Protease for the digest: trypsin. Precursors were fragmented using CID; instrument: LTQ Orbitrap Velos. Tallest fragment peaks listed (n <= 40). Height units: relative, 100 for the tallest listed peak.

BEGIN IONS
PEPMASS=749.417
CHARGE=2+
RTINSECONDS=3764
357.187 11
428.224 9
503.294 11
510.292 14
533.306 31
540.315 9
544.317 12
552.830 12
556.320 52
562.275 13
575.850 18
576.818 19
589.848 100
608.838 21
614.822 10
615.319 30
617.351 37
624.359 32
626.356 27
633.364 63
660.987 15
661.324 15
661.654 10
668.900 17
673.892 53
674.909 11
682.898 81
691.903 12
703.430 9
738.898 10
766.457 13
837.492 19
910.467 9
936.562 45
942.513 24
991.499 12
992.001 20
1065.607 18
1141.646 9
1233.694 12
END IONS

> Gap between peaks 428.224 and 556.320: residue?
The gap is 128.096, which matches lysine (K), residue mass 128.095.

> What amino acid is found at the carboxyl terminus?
D, that is, aspartate.

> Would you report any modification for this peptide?
No modifications to list.

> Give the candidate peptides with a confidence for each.
RAEAKPLAVEISVD [very strong]

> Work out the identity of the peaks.
* 357.187 = b3
* 428.224 = b4
* 510.292 = int PLAVE
* 533.306 = b10(2+)
* 556.320 = b5
* 562.275 = y5
* 589.848 = b11(2+)
* 624.359 = b12-H2O(2+)
* 633.364 = b12(2+)
* 673.892 = b13-H2O(2+)
* 682.898 = b13(2+)
* 766.457 = b7
* 837.492 = b8
* 936.562 = b9
* 942.513 = y9
* 1065.607 = b10
* 1141.646 = y11

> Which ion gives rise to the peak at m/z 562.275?
The ion y5 accounts for m/z 562.275: the last 5 residues (EISVD), charge 1+.

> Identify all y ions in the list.
y5, y9 and y11.

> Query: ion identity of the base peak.
The peak at m/z 589.848 belongs to b11(2+), i.e. the first 11 residues (RAEAKPLAVEI), charge 2+.

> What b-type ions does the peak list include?
b3, b4, b5, b7, b8, b9, b10, b11, b12 and b13.